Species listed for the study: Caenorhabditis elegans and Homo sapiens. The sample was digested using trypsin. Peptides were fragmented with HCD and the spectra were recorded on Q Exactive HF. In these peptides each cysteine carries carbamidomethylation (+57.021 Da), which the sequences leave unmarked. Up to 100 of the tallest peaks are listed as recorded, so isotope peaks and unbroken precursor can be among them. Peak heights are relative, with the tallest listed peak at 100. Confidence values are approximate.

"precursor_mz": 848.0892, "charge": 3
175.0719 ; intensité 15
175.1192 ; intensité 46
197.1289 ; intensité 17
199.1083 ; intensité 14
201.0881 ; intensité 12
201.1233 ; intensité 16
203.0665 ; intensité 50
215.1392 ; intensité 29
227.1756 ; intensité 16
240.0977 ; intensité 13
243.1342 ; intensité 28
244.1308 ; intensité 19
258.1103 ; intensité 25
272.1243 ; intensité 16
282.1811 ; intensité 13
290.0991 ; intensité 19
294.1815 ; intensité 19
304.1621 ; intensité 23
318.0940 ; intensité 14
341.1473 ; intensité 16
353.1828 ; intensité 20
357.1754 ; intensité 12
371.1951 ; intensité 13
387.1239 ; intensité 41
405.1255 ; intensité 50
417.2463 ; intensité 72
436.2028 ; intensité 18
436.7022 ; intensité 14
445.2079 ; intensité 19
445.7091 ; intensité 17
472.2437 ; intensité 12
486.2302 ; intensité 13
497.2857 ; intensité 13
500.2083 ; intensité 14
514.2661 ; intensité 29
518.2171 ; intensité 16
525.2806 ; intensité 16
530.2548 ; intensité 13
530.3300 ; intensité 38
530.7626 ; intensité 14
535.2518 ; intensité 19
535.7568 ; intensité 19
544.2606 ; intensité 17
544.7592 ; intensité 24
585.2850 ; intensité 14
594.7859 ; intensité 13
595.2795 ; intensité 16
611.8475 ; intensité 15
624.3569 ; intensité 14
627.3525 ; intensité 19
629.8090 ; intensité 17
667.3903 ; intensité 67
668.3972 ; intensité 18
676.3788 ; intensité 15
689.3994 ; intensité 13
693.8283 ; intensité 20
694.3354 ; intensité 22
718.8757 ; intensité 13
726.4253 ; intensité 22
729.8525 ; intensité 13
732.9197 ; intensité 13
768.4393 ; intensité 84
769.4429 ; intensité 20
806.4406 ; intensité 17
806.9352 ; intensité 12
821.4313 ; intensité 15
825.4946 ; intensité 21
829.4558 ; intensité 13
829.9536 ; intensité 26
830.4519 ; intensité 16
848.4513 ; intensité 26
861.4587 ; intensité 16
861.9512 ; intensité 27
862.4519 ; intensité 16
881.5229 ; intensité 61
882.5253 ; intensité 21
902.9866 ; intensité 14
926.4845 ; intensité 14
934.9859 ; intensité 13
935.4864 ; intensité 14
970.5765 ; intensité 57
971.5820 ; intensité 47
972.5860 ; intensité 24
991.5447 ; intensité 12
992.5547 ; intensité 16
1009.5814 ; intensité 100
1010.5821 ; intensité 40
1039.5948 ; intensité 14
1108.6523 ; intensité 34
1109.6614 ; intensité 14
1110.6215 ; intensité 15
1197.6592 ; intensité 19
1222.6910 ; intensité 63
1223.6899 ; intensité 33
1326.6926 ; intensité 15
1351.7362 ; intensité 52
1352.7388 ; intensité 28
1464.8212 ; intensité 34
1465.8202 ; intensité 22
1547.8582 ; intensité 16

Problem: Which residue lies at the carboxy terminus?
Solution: Arginine, i.e. R.

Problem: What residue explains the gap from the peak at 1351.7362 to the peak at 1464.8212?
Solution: The interval measures 113.0850 and matches leucine or isoleucine (L/I), residue mass 113.0841.

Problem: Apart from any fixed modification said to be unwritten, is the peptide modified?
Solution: Yes - oxidation on M10.

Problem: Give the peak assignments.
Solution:
m/z 175.1192: y_1+ +R
m/z 304.1621: y_2+ +E
m/z 417.2463: y_3+ +L
m/z 530.3300: y_4+ +I
m/z 667.3903: y_5+ +H
m/z 768.4393: y_6+ +T
m/z 881.5229: y_7+ +L
m/z 1009.5814: y_8+ +Q
m/z 1108.6523: y_9+ +V
m/z 1222.6910: y_10+ +N
m/z 611.8475: y_10++
m/z 1351.7362: y_11+ +E
m/z 676.3788: y_11++
m/z 1464.8212: y_12+ +L
m/z 732.9197: y_12++
m/z 806.4406: y_13++ +M[Oxidation]
m/z 934.9859: y_15++ +EQ
m/z 244.1308: b_3+ +GVS
m/z 992.5547: y_8-NH3+
m/z 1547.8582: y_13-CH4SO+
m/z 861.4587: y_14-H2O++
m/z 861.9512: y_14-NH3++
m/z 902.9866: y_15-CH4SO++
m/z 341.1473: b_4-H2O+
m/z 290.0991: int SDS
m/z 318.0940: int DSD
m/z 353.1828: int LEQ-H2O
m/z 357.1754: int LEN
m/z 371.1951: int LEQ
m/z 405.1255: int SDSD
m/z 668.3972: y_5+ iso1
m/z 769.4429: y_6+ iso1
m/z 806.9352: y_13++ iso1
m/z 862.4519: y_14-NH3++ iso1
m/z 882.5253: y_7+ iso1
m/z 935.4864: y_15++ iso1
m/z 1010.5821: y_8+ iso1
m/z 1109.6614: y_9+ iso1
m/z 1223.6899: y_10+ iso1
m/z 1352.7388: y_11+ iso1
m/z 1465.8202: y_12+ iso1

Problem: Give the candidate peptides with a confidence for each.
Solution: GVSDSDLEQM[Oxidation]LENVQLTHILER
Est. probability: 99%

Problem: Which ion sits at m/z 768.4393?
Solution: Peak at m/z 768.4393, assigned y_6+: the last 6 residues (THILER), charge 1+.

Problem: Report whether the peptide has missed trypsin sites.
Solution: No site was missed.

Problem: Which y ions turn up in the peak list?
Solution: y1, y2, y3, y4, y5, y6, y7, y8, y9, y10, y11, y12, y13 and y15.